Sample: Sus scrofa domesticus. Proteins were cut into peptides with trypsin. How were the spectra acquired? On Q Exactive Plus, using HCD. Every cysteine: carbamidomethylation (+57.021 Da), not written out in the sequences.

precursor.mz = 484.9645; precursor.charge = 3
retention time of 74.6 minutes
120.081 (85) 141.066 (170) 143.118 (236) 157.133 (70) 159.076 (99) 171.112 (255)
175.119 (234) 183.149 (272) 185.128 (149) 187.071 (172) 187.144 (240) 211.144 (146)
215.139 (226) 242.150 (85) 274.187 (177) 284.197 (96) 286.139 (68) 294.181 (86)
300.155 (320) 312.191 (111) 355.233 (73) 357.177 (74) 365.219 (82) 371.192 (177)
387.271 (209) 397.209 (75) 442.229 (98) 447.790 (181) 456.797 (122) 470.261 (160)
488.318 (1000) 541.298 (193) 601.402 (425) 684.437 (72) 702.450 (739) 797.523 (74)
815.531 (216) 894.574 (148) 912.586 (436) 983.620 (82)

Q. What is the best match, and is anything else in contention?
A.
#1 ADIAVAPLTITLVR	0.99

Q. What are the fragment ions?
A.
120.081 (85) [?] 141.066 (170) [?] 143.118 (236) [internal AV-28] 157.133 (70) [internal IA-28] 159.076 (99) [a2] 171.112 (255) [internal AV]
175.119 (234) [y1] 183.149 (272) [internal PL-28] 185.128 (149) [internal IA] 187.071 (172) [b2] 187.144 (240) [internal LT-28] 211.144 (146) [internal PL]
215.139 (226) [internal LT] 242.150 (85) [internal AVA] 274.187 (177) [y2] 284.197 (96) [internal IAV] 286.139 (68) [?] 294.181 (86) [internal PLT-18]
300.155 (320) [b3] 312.191 (111) [internal PLT] 355.233 (73) [internal IAVA] 357.177 (74) [?] 365.219 (82) [?] 371.192 (177) [b4]
387.271 (209) [y3] 397.209 (75) [?] 442.229 (98) [?] 447.790 (181) [y8-18^2] 456.797 (122) [y8^2] 470.261 (160) [b5]
488.318 (1000) [y4] 541.298 (193) [b6] 601.402 (425) [y5] 684.437 (72) [y6-18] 702.450 (739) [y6] 797.523 (74) [y7-18]
815.531 (216) [y7] 894.574 (148) [y8-18] 912.586 (436) [y8] 983.620 (82) [y9]

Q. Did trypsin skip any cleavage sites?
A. None.

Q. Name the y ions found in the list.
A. y1, y2, y3, y4, y5, y6, y7, y8 and y9.